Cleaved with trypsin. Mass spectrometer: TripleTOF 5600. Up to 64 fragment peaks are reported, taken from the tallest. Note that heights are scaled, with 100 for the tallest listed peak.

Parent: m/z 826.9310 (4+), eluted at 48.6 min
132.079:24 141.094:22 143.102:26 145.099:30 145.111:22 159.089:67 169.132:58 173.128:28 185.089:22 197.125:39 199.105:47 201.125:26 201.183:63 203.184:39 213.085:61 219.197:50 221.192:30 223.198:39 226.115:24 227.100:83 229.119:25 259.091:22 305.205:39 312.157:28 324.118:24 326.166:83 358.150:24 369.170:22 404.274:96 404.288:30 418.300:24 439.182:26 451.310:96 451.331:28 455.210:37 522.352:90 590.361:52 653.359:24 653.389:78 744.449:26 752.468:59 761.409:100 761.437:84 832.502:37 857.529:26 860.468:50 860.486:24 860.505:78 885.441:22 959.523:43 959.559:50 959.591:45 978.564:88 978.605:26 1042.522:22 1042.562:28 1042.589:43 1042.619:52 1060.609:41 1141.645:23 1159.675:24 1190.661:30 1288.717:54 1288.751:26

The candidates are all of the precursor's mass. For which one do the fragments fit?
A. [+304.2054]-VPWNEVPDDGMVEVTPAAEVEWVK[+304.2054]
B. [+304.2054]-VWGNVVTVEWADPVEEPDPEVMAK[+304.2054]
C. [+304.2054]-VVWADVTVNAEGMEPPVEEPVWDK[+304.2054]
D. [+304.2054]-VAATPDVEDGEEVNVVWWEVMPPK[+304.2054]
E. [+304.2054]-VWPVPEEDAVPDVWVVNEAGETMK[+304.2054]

Choose B, [+304.2054]-VWGNVVTVEWADPVEEPDPEVMAK[+304.2054]. Ion matches (b and y): 2 for A, 14 for B, 4 for C, 4 for D and 3 for E.

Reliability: 99%
Peak annotations: W immonium = 159.089 | int DPV = 312.157 | int WGN = 358.150 | b1 = 404.288 | int EPDP = 439.182 | y1 = 451.310 | int PVEE = 455.210 | y2 = 522.352 | b2 = 590.361 | y3 = 653.389 | y4 = 752.468 | b4 = 761.437 | a5 = 832.502 | b5 = 860.486 | b6 = 959.559 | y6 = 978.564 | b7-H2O = 1042.589 | b7 = 1060.609 | b8-H2O = 1141.645 | b8 = 1159.675 | y8 = 1190.661 | b9 = 1288.717